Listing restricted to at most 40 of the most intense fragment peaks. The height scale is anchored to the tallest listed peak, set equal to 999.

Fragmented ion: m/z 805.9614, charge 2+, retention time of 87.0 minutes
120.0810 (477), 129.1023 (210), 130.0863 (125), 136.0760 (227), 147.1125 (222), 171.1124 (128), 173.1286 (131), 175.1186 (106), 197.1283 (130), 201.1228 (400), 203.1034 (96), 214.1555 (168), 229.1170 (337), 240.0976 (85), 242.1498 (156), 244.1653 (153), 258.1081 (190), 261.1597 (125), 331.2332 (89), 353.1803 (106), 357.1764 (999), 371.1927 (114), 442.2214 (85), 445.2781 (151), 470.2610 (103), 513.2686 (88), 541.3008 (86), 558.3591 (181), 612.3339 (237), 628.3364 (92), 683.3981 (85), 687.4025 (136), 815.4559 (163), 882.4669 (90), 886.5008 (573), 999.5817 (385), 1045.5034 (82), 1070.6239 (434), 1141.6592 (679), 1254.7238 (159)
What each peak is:
147.11 → y1
331.23 → y3
445.28 → y4
558.36 → y5
687.40 → y6
815.46 → y7
886.50 → y8
999.58 → y9
1070.62 → y10
1141.66 → y11
1254.72 → y12
229.12 → b2
357.18 → b3
470.26 → b4
541.30 → b5
612.33 → b6
129.10 → y1-H2O
130.09 → y1-NH3
683.40 → y13-NH3^2
201.12 → a2
214.16 → int QI-CO
240.10 → int EQ-H2O
242.15 → int QI
258.11 → int EQ
353.18 → int EQI-H2O
371.19 → int EQI
Candidate sequences:
1. VEQIAAIAQELNALK [very strong, 99%]
Error: +2.7 ppm
Intensity explained: 77%
Cleavages seen: 12 of 14

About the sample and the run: The sample was digested using trypsin. Note that the data were acquired on Q Exactive HF-X with HCD fragmentation.